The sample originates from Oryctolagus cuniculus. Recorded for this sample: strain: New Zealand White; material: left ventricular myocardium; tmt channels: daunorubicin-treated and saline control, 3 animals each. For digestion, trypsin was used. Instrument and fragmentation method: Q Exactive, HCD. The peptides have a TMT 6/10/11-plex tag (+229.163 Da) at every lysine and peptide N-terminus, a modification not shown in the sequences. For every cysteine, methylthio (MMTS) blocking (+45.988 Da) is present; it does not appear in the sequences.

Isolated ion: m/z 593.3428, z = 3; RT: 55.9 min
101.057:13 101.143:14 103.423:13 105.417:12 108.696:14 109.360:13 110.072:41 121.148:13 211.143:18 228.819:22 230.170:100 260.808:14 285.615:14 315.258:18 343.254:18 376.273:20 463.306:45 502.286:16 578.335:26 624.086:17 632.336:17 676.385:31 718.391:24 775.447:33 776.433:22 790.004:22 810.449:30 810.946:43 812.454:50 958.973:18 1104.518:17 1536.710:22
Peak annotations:
376.273  y1 +K
463.306  y2 +S
578.335  y3 +D
776.433  y5 +PT
502.286  y7(2+) +AR
718.391  y11(2+)
343.254  b1 +L
676.385  b4 +FGE
775.447  b5 +V
315.258  a1
230.170  whole tag
Top hit: LFGEVARPTDSK
Confidence: highly likely, 90%
Molecular formula: C74[13C]8H134N18[15N]2O23; Explained intensity: 44%; Order taken from the database: F2-E4, A6-R7, P8-T9